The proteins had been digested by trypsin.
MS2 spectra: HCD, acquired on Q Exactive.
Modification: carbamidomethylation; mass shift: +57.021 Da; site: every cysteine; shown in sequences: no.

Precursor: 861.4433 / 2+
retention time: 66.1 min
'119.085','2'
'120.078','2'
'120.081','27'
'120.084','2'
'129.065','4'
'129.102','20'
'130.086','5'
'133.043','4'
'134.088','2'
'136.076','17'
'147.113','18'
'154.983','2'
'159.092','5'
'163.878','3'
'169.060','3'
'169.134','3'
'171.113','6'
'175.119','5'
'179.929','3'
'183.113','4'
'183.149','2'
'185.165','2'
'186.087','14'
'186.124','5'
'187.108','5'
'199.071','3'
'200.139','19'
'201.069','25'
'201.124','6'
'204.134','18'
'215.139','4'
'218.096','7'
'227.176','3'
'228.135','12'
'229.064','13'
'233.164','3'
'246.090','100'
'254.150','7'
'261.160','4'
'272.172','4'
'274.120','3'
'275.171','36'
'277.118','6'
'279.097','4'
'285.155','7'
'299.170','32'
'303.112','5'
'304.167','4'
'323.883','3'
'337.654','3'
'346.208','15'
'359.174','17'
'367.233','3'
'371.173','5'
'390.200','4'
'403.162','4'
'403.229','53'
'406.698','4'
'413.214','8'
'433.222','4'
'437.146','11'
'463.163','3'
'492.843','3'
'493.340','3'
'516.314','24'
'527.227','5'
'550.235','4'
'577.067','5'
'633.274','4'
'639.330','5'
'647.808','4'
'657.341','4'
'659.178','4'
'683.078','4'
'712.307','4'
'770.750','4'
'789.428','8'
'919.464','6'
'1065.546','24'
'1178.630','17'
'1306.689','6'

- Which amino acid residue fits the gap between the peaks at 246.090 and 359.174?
  A gap of 113.084 fits leucine or isoleucine (L/I), residue mass 113.084.

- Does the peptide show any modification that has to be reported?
  No, there is none to report.

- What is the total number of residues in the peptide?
  Peptide length = 16 residues.

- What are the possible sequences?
  MNLGQIFECILGAAGK (near certain)

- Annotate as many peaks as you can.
  imm F at 120.081, int GA at 129.065, y1-18 at 129.102, y1-17 at 130.086, imm C(cam) at 133.043, y1 at 147.113, int LG at 171.113, int GQ at 186.087, y2-18 at 186.124, y2-17 at 187.108, int NL-28 at 200.139, y2 at 204.134, a2 at 218.096, int IL at 227.176, int NL at 228.135, b2-17 at 229.064, int IF-28 at 233.164, b2 at 246.090, int IF at 261.160, int CI at 274.120, y3 at 275.171, int FE at 277.118, int NLG at 285.155, int LGQ at 299.170, y4 at 346.208, b3 at 359.174, int IFE at 390.200, int ECI at 403.162, y5 at 403.229, int NLGQ at 413.214, int FEC at 437.146, y6 at 516.314, b5-17 at 527.227, int IFEC at 550.235, b6-18 at 639.330, b6 at 657.341, y8 at 789.428, y10 at 1065.546, y11 at 1178.630, y12 at 1306.689

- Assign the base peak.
  For m/z 246.090, the assignment is b2: the first 2 residues (MN), charge 1+.

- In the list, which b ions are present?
  b2, b3 and b6.